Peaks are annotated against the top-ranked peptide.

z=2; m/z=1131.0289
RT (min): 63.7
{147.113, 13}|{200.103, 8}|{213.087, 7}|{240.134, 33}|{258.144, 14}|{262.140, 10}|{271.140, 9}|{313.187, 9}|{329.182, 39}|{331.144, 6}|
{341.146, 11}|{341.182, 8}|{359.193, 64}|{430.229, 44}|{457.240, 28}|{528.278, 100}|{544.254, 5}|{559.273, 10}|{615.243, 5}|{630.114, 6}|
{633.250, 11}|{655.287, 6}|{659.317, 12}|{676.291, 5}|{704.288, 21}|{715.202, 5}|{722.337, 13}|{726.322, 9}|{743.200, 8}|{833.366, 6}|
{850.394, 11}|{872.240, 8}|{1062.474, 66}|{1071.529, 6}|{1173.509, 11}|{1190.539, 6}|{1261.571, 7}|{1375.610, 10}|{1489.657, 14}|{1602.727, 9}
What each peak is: y1 147.113, y2 262.140, y3 359.193, y4 430.229, y5 559.273, y6 722.337, y7 850.394, y9 1062.474, y10 1190.539, y11 1261.571, y12 1375.610, y13 1489.657, y14 1602.727, b2 258.144, b3 329.182, b4 457.240, b5 528.278, b6 659.317, b10 1071.529, y3-H2O 341.182, y7-NH3 833.366, y10-NH3 1173.509, b2-H2O 240.134, AQ internal 200.103, PD internal 213.087, AQA internal 271.140, LAQ internal 313.187, QAM internal 331.144, QPD internal 341.146, PDQYE internal 633.250, PDQYEA internal 704.288
Proposed peptide: [+43.0058]-TLAQAMLNNAQPDQYEAPDK
How sure: very strong, 99%
Error: +0.1 ppm | Intensity explained: 92% | Backbone bonds with an ion: 17 of 19 | Species: Homo sapiens | Precursor neutral mass: 2260.043 Da | Order not shown by the fragments: T1-L2, P12-D13

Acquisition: The sample was sourced from Homo sapiens. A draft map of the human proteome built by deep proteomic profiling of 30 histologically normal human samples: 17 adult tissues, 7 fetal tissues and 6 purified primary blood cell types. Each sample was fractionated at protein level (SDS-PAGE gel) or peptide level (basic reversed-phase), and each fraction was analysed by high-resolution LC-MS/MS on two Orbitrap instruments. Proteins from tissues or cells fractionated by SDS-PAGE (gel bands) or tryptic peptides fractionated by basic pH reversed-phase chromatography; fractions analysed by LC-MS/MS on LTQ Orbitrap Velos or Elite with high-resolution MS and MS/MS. Conditions of this sample: clinical group: histologically normal; time: adult; material: CD4+ T cells; extract: basic reversed-phase peptide fractionation; method: basic reversed-phase fractionation, LTQ Orbitrap Elite; fraction: 08. The sample was digested using trypsin. Fragmentation by HCD.